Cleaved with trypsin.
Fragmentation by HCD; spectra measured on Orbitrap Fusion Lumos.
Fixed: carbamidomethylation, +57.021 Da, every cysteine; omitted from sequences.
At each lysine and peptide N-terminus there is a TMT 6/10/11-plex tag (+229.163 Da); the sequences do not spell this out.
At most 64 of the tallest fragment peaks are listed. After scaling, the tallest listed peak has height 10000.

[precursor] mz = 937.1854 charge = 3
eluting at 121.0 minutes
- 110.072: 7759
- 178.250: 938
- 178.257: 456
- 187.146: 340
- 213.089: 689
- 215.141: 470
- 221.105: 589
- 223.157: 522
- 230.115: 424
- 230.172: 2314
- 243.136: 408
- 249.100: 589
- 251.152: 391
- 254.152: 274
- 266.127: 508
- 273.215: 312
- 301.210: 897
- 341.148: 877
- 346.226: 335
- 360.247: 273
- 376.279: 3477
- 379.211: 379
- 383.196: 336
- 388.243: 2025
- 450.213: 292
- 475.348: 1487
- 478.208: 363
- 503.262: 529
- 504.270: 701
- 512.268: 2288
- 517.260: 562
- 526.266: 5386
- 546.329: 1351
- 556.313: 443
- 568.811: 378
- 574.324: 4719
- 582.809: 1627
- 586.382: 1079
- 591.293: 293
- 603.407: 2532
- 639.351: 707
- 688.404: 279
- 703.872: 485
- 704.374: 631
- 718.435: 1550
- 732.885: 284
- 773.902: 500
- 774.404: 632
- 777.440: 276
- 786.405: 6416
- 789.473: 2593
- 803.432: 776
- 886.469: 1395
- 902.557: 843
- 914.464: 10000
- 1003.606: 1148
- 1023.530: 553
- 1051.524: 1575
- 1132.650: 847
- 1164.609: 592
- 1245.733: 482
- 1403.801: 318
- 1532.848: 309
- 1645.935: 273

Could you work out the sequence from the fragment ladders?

Precursor at m/z 937.1854 and 3+, hence neutral mass 2808.534 Da.

y fragments, read from the C-terminus, starting with one water and one proton (19.018):
y1 376.279: +357.261 = K(+229.16)
y2 475.348: +99.069 = V
y3 603.407: +128.059 = Q
y4 718.435: +115.028 = D
y5 789.473: +71.038 = A
y6 902.557: +113.084 = L/I
y7 1003.606: +101.049 = T
y8 1132.650: +129.044 = E
y9 1245.733: +113.083 = L/I
y11 1403.801: +158.068 = a gap that may be A + S, or G + T (this step gives no order)
y12 1532.848: +129.047 = E
y13 1645.935: +113.087 = L/I
Mass difference, last y ion to MH+: 1163.61 = a gap, left open

Here is the b series, read from the N-terminus and starting from a proton (1.007):
b1 301.210: +300.203 = A with the terminal +229.16
b2 388.243: +87.033 = S
b3 574.324: +186.081 = W
b5 786.405: +212.081 = a gap that may be D + P (this step gives no order)
b6 914.464: +128.059 = Q
b7 1051.524: +137.060 = H
b8 1164.609: +113.085 = L/I

Combined: ASW(212.081 Da)QHLLE(158.068 Da)LETLADQVK. These steps give only the mass of each gap. L = Leu or Ile.

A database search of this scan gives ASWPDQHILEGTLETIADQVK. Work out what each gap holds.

Gap 212.081 -> PD (212.080)
Gap 158.068 -> GT (158.069)
Peptide mass: 2808.506 Da (calculated).

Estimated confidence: high, 99%
Ions assigned: 376.279 is y(1)+, 475.348 is y(2)+, 603.407 is y(3)+, 718.435 is y(4)+, 789.473 is y(5)+, 902.557 is y(6)+, 1003.606 is y(7)+, 1132.650 is y(8)+, 1245.733 is y(9)+, 1403.801 is y(11)+, 1532.848 is y(12)+, 1645.935 is y(13)+, 301.210 is b(1)+, 388.243 is b(2)+, 574.324 is b(3)+, 786.405 is b(5)+, 914.464 is b(6)+, 1051.524 is b(7)+, 526.266 is b(7)++, 1164.609 is b(8)+, 582.809 is b(8)++, 639.351 is b(9)++, 703.872 is b(10)++, 586.382 is y(3)-NH3+, 556.313 is b(3)-H2O+, 517.260 is b(7)-H2O++, 773.902 is b(12)-H2O++, 273.215 is a(1)+, 360.247 is a(2)+, 546.329 is a(3)+, 886.469 is a(6)+, 1023.530 is a(7)+, 187.146 is internal TL-CO, 213.089 is internal PD, 215.141 is internal TL, 223.157 is internal HI-CO, 243.136 is internal LE, 251.152 is internal HI, 266.127 is internal QH, 341.148 is internal PDQ, 379.211 is internal QHI, 478.208 is internal PDQH, 591.293 is internal PDQHI, 704.374 is internal PDQHIL, 110.072 is immonium H, 230.172 is cleaved tag, 774.404 is b(12)-H2O++ isotope